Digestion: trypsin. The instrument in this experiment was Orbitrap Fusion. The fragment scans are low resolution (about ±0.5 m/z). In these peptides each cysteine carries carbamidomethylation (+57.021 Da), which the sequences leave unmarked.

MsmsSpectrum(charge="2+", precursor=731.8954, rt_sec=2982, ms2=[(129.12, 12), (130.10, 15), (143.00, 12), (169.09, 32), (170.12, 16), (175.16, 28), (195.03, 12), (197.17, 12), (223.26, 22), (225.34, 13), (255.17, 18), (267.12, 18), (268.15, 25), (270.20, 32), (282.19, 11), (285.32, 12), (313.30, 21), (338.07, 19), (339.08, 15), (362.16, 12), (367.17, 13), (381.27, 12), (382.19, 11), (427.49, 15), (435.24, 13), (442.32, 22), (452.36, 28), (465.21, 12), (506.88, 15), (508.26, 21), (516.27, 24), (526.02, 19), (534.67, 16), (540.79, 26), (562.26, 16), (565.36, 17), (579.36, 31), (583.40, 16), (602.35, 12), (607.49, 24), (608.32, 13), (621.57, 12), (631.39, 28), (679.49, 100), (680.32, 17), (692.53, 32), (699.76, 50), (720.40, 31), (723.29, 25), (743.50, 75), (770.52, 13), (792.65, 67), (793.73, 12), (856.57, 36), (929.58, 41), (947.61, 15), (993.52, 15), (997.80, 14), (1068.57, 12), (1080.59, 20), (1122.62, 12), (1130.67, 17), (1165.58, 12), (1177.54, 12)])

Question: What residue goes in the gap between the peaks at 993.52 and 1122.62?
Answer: Observed 129.10, residue mass 129.04, matched to glutamate (E).

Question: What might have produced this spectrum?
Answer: VGLAEHLGGIPM(ox)PR
Confidence: 99%
Runners-up: nothing close

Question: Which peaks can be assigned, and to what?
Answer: 175.16 is y1, 516.27 is y4, 743.50 is y7, 856.57 is y8, 993.52 is y9, 1122.62 is y10, 270.20 is b3, 607.49 is b6, 720.40 is b7, 947.61 is b10, 255.17 is y2-NH3, 452.36 is b5-H2O, 929.58 is b10-H2O, 129.12 is a2, 313.30 is a4, 442.32 is a5, 579.36 is a6

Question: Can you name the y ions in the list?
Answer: y1, y4, y7, y8, y9 and y10.

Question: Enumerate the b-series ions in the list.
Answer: b3, b6, b7 and b10.

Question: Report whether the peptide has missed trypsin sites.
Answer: No.

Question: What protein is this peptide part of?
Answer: Broad-specificity linear acyl-CoA dehydrogenase FadE5 (fadE5, Q3L887), residues 95 to 108.